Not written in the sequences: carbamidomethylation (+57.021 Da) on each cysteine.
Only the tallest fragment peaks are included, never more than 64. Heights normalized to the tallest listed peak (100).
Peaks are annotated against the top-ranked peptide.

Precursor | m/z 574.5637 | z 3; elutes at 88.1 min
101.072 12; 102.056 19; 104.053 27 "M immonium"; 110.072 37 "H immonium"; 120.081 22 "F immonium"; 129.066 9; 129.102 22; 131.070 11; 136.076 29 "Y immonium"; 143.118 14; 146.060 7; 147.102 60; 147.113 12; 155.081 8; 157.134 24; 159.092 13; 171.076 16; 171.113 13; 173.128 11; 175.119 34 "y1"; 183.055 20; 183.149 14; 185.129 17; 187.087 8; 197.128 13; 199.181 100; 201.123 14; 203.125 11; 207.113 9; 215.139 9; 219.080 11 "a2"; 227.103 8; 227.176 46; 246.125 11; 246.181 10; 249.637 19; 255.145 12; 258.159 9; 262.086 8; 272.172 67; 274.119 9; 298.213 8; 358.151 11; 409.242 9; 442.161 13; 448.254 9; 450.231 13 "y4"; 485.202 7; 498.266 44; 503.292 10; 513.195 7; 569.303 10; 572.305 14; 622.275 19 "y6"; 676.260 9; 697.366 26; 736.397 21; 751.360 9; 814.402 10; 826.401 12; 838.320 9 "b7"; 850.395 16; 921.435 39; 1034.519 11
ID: DMGYHFSMMGDSTSR, 0.90
PTMs: none; Formula: C70H104N20O25S3; Bond coverage: 4 of 14; From protein: H(+)-transporting two-sector ATPase (CHLRE_10g461050v5, A8I164); Taxon: Chlamydomonas reinhardtii; Precursor neutral mass: 1720.669 Da
Further peaks fit a co-eluting peptide: SWTCMEVEGAAPEPR [z=3] - y2 = 272.172 | b2 = 274.119 | y4 = 498.266 | y5 = 569.303 | y7 = 697.366 | y8 = 826.401

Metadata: The material is from Chlamydomonas reinhardtii. enzyme=trypsin. Instrument: Q Exactive HF (fragmentation by HCD).